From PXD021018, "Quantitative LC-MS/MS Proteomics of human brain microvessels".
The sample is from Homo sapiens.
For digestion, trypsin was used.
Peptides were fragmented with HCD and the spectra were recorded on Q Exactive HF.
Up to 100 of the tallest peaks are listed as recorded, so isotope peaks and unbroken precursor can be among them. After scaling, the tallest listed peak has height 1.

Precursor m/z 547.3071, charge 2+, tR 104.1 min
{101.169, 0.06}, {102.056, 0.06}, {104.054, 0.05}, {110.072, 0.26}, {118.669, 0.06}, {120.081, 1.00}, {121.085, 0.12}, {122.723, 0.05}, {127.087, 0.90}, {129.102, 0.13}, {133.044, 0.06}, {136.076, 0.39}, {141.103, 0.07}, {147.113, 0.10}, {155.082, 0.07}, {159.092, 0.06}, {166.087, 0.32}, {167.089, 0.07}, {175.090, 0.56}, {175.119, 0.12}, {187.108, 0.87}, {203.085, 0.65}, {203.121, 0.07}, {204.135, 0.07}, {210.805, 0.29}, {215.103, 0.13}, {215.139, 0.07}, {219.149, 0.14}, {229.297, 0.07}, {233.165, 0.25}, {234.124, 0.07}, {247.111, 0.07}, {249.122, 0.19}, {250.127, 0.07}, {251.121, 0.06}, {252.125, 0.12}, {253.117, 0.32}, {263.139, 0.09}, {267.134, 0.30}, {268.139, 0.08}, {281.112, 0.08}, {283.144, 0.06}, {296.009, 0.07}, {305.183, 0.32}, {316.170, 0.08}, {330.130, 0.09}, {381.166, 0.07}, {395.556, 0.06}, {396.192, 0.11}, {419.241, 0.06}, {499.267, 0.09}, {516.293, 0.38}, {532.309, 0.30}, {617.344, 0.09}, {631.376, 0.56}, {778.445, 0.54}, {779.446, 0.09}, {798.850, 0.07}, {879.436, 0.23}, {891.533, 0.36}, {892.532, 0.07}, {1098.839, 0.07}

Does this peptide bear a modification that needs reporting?
The answer is no.

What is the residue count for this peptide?
Peptide length = 11 residues.

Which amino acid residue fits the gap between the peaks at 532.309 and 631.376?
The observed gap, 99.067, agrees with the residue mass of valine (V), 99.068.

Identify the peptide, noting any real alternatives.
AMLFVGGLTGK
Estimated confidence: high

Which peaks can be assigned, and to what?
147.11 = y1 +K; 204.14 = y2 +G; 305.18 = y3 +T; 532.31 = y6 +GGL; 631.38 = y7 +V; 778.45 = y8 +F; 891.53 = y9 +L; 203.09 = b2 +AM; 316.17 = b3 +L; 129.10 = y1-H2O; 187.11 = y2-NH3; 175.09 = a2; 215.14 = LT internal; 104.05 = immonium M; 120.08 = immonium F; 121.09 = immonium F iso1; 779.45 = y8 iso1; 892.53 = y9 iso1

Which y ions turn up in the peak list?
y1, y2, y3, y6, y7, y8 and y9.

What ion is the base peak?
The identity of the m/z 120.081 peak is immonium F: the immonium ion of phenylalanine.

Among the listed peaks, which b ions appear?
b2 and b3.